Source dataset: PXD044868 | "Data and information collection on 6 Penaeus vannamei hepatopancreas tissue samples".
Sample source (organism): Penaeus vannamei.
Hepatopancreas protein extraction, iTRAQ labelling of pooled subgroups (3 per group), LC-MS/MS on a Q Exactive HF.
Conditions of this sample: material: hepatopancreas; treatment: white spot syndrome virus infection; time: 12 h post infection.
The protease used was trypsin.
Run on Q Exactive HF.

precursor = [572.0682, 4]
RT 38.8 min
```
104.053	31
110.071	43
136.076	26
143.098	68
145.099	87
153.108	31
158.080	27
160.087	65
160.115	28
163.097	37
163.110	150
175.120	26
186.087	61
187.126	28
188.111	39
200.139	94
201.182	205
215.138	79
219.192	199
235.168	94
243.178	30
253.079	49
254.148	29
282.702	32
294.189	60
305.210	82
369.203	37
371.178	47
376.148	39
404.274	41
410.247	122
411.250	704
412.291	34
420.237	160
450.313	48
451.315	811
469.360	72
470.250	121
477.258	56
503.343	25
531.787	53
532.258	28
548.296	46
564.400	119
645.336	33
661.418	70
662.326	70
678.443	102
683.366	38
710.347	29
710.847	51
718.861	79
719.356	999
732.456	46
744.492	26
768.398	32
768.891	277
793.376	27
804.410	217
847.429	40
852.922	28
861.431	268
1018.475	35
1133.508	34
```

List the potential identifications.
[iTRAQ8plex]-DGANMIRPYDVANIK[iTRAQ8plex] (0.99)

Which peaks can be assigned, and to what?
y1+ +K[iTRAQ8plex]: 451.32
y2+ +I: 564.40
y2++: 282.70
y3+ +N: 678.44
b1+ +[iTRAQ8plex]-D: 420.24
b2+ +G: 477.26
b3+ +A: 548.30
b5+ +NM: 793.38
b7++ +IR: 531.79
b10++ +PYD: 719.36
b11++ +V: 768.89
b12++ +A: 804.41
b13++ +N: 861.43
y3-NH3+: 661.42
y4-NH3+: 732.46
b10-H2O++: 710.35
b10-NH3++: 710.85
b13-NH3++: 852.92
internal AN: 186.09
internal PYD: 376.15
immonium M: 104.05
immonium Y: 136.08
cleaved tag: 305.21

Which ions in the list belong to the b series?
b1, b2, b3, b5, b7, b10, b11, b12 and b13.